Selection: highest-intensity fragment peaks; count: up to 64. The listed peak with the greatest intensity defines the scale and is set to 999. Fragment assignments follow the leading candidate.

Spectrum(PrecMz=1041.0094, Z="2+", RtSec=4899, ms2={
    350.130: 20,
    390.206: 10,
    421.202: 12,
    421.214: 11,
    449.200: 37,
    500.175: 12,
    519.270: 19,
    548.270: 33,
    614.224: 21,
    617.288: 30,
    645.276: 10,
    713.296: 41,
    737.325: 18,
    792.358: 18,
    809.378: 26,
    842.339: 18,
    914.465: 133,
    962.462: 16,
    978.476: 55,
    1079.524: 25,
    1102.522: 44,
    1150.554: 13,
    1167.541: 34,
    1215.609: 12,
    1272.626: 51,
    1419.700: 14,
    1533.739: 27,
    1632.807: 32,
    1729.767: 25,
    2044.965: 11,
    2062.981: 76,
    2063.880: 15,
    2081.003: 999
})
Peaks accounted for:
ion	m/z
b3	350.130
y4	390.206
b4	449.200
b5	548.270
b6-NH3	645.276
b7-NH3	792.358
b7	809.378
y9	914.465
b9-NH3	962.462
y11	1102.522
b11	1167.541
y12	1215.609
y13	1272.626
y14	1419.700
y15	1533.739
y16	1632.807
prec	2081.003
Top hit: YEGVVNFGLGMPNLAESGAR [fairly confident, 90%]
Elemental formula: C91H141N25O29S | Theoretical neutral mass: 2080.0048 Da | Precursor error: -0.3 ppm | Bonds covered: 9 of 19 | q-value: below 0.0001 | Source protein: Vitellogenin 3, phosvitinless (vtg3, A0A8D0AVN1) | Neutral mass: 2080.004 Da | Residues whose order the peaks leave open: Y1-G3, G10-M11, P12-E16, S17-R20

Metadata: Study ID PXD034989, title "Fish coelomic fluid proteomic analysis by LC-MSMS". Proteins were subjected to digestion with trypsin. Run on timsTOF Pro.